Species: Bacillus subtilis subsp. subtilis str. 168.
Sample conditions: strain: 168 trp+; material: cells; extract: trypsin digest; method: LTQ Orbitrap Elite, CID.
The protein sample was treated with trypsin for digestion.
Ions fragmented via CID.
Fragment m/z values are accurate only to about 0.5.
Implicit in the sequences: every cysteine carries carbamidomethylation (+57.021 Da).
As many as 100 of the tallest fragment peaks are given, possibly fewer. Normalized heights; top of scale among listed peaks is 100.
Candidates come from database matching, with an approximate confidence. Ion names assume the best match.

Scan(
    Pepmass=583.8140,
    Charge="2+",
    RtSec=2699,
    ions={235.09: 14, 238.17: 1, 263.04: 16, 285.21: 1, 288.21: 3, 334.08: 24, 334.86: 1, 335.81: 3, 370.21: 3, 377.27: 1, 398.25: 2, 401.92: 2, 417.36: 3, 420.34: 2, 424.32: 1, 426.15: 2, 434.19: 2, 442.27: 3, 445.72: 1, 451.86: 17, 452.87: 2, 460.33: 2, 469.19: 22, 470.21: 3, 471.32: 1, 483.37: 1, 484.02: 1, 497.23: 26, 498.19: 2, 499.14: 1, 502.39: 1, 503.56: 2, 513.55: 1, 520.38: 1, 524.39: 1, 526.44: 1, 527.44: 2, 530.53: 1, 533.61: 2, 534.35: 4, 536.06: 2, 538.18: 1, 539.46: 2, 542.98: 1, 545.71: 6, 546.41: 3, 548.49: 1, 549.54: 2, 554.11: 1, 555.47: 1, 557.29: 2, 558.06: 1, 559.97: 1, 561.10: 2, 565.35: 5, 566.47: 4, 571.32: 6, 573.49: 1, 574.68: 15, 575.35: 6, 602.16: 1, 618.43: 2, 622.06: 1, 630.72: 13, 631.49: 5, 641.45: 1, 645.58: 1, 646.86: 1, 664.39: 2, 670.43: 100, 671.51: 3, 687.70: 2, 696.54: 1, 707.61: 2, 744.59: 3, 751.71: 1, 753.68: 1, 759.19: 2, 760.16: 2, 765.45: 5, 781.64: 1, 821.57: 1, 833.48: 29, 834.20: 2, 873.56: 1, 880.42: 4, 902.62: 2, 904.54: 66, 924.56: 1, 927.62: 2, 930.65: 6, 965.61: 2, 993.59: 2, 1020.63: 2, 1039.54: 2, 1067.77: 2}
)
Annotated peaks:
460.33: y(4)
670.43: y(6)
335.81: y(6)++
833.48: y(7)
417.36: y(7)++
904.54: y(8)
534.35: y(9)++
263.04: b(2)
334.08: b(3)
497.23: b(4)
442.27: y(4)-H2O
235.09: a(2)
469.19: a(4)
574.68: parent-H2O++
498.19: b(4) iso1
671.51: y(6) iso1
Call: VYAYPINQAK (confidence 0.99)
Modifications: none
Error: +0.2 ppm
Bond coverage: 5 of 9
Precursor neutral mass: 1165.613 Da